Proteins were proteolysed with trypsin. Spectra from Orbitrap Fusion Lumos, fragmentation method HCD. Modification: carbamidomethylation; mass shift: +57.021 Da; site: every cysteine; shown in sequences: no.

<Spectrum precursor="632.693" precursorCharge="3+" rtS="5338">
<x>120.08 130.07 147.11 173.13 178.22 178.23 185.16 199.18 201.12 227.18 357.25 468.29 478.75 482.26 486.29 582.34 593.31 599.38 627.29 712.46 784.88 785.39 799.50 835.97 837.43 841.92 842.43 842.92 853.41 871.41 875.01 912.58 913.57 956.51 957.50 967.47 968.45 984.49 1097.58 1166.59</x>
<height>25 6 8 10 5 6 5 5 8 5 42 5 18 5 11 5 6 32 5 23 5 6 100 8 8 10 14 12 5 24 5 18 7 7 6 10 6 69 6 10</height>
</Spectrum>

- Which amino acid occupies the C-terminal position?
  It is lysine (K).

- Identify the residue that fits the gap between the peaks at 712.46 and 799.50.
  The gap is 87.04, which matches serine (S), residue mass 87.03.

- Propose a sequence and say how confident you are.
  FSLNHNTGLISILEPLK (very strong)

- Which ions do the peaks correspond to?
  y1 147.11, y3 357.25, y4 486.29, y5 599.38, y6 712.46, y7 799.50, y8 912.58, y16++ 875.01, b8 871.41, b9 984.49, b10 1097.58, y4-H2O 468.29, b8-H2O 853.41, b9-NH3 967.47, b11-H2O 1166.59, internal SL-CO 173.13, internal LI-CO 199.18, internal SL 201.12, internal LI 227.18, imm F 120.08

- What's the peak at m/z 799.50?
  The ion y7 gives the peak at m/z 799.50; it corresponds to the last 7 residues (SILEPLK), charge 1+.

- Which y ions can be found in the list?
  y1, y3, y4, y5, y6, y7, y8 and y16.